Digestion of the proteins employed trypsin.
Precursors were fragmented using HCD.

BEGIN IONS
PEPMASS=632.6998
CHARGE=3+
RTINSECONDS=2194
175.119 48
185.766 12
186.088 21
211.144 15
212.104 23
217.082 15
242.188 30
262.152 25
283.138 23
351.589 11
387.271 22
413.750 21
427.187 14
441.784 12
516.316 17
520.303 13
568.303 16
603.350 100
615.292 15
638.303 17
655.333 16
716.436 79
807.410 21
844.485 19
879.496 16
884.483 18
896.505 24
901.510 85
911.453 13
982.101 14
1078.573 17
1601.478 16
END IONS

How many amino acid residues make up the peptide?
The peptide is 17 residues long.

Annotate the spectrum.
175.119 [y1], 387.271 [y3], 516.316 [y4], 603.350 [y5], 716.436 [y6], 844.485 [y7], 901.510 [y8], 242.188 [b2], 896.505 [b8], 413.750 [y7-H2O 2+], 884.483 [y8-NH3], 879.496 [b8-NH3], 186.088 [int(GQ)], 211.144 [int(PL)], 217.082 [int(ES)], 655.333 [int(PLVEES)]

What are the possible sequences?
LKPLVEESVGQLSEVLR 99%